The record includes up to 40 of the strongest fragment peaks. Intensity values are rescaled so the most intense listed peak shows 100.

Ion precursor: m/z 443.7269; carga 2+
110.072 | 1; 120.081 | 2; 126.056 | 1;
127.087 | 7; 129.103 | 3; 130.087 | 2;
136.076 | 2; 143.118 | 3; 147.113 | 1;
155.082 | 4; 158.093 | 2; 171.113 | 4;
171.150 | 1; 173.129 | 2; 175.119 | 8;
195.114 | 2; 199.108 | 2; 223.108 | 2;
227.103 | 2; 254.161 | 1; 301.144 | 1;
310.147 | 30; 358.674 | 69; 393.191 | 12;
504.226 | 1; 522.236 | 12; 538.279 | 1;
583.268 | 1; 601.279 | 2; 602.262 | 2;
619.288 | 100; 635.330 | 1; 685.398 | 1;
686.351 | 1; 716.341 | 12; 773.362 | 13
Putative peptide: LGPPESMR
Reliability: near certain
Competing matches: none
Formula: C37H63N11O12S | Theoretical neutral mass: 885.4378 Da | Precursor mass error: +1.6 ppm | Bonds covered: 6 of 7 | Order not shown by the fragments: S6-M7
Peak annotations: 127.087: internal GP-CO; 143.118: a2; 155.082: internal GP; 158.093: y1-NH3; 171.113: b2; 175.119: y1; 195.114: internal PP; 199.108: internal PE-CO; 227.103: internal PE; 301.144: y5-H2O++; 310.147: y5++; 358.674: y6++; 393.191: y3; 504.226: y4-H2O; 522.236: y4; 601.279: y5-H2O; 602.262: y5-NH3; 619.288: y5; 716.341: y6; 773.362: y7

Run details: Taxonomy: Homo sapiens. Fragmentation was done with HCD.